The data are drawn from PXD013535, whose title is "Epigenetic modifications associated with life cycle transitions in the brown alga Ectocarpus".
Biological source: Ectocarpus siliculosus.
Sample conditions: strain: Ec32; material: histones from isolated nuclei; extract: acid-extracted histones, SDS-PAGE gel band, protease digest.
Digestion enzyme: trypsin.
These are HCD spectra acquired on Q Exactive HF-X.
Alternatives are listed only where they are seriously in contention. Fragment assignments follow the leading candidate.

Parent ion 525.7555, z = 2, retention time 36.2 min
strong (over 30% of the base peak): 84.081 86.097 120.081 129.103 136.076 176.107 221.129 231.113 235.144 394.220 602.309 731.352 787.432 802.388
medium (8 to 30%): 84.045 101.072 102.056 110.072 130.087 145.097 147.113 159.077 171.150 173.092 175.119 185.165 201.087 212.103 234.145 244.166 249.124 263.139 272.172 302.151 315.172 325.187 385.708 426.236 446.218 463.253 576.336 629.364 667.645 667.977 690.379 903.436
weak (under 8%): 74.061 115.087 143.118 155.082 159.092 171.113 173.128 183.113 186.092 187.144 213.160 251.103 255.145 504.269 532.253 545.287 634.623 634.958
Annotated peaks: 175.119 [y(1) +R], 272.172 [y(2) +P], 446.218 [y(3) +C(pam)], 545.287 [y(4) +V], 602.309 [y(5) +G], 731.352 [y(6) +E], 802.388 [y(7) +A], 903.436 [y(8) +T], 249.124 [b(2) +FT], 255.145 [y(2)-NH3], 231.113 [b(2)-H2O], 302.151 [b(3)-H2O], 221.129 [a(2)], 74.061 [imm T], 84.045 [imm E-H2O], 102.056 [imm E], 120.081 [imm F]
Possible sequences:
1) FTAEGVC(pam)PR, very likely, 90%
Mods: propionamide on C7
Molecular formula: C45H71N13O14S
Theoretical neutral mass: 1049.4964 Da
Precursor error: +0.0 ppm
Matched intensity: 34%
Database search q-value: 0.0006
Source protein: Ascorbate peroxidase (APX, D7G488)
Protein positions: 155-163
Residues the ladder does not order: none